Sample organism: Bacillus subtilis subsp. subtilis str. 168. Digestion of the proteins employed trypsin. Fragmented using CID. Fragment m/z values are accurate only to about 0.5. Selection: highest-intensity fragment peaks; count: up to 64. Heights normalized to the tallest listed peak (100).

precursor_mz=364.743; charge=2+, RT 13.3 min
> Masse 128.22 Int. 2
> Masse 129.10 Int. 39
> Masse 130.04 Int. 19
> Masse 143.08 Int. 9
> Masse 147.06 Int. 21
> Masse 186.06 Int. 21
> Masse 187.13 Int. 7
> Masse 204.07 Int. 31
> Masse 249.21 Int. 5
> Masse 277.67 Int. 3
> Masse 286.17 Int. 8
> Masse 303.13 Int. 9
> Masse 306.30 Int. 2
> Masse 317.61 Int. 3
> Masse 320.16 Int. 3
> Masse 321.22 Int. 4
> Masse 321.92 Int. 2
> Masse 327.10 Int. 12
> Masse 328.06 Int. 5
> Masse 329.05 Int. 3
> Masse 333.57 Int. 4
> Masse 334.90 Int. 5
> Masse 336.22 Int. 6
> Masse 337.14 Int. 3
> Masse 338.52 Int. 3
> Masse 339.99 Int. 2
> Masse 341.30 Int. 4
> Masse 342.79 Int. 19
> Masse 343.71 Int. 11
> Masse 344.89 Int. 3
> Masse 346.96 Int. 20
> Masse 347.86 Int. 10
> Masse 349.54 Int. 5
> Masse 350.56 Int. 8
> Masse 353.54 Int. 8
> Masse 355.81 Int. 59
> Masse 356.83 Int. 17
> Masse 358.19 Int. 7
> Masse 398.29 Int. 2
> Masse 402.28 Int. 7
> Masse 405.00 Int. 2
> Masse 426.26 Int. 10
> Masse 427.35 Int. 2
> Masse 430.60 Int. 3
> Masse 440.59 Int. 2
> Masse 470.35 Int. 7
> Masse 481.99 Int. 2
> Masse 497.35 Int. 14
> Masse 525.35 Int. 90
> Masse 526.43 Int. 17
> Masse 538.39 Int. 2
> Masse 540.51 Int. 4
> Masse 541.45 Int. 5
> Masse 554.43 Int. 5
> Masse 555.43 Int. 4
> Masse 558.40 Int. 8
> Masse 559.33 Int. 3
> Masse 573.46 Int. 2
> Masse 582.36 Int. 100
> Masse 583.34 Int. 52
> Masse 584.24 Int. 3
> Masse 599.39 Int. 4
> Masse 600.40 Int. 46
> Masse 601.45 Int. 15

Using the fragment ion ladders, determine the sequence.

The precursor m/z of 364.743 at charge 2+ translates to a neutral mass of 727.471 Da.

The y series goes from the C-terminus, and its starting value is water plus a proton (19.018):
y1 147.06: +128.04 = K/Q
y2 204.07: +57.01 = G
y3 303.13: +99.06 = V
y4 402.28: +99.15 = V
y5 558.40: +156.12 = R
Gap between the last y ion and the whole peptide (MH+): 170.08 = tentatively A + V, or G + L/I, order unknown

b series from the N-terminal end, starting value H+ (1.007):
b? 327.10: +326.09 = a gap consistent with Y + Y
b? 426.26: +99.16 = V
b? 525.35: +99.09 = V
b? 582.36: +57.01 = G
Subtracting water and the last b ion from MH+: 128.11 = K/Q

Together the steps give <170.08>RVVG(K/Q), with each open stretch written as its mass.

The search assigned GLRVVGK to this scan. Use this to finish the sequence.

170.08 Da is GL, whose residues add up to 170.106.
Peptide mass: 727.470 Da (calculated).

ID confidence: almost certain, 99%
Fragment annotation:
mz,ion
147.06,y1 +K
204.07,y2 +G
303.13,y3 +V
402.28,y4 +V
558.40,y5 +R
327.10,b3 +GLR
426.26,b4 +V
525.35,b5 +V
582.36,b6 +G
129.10,y1-H2O
186.06,y2-H2O
286.17,y3-NH3
143.08,a2
497.35,a5
355.81,p-H2O++
427.35,b4 13C
526.43,b5 13C
559.33,y5 13C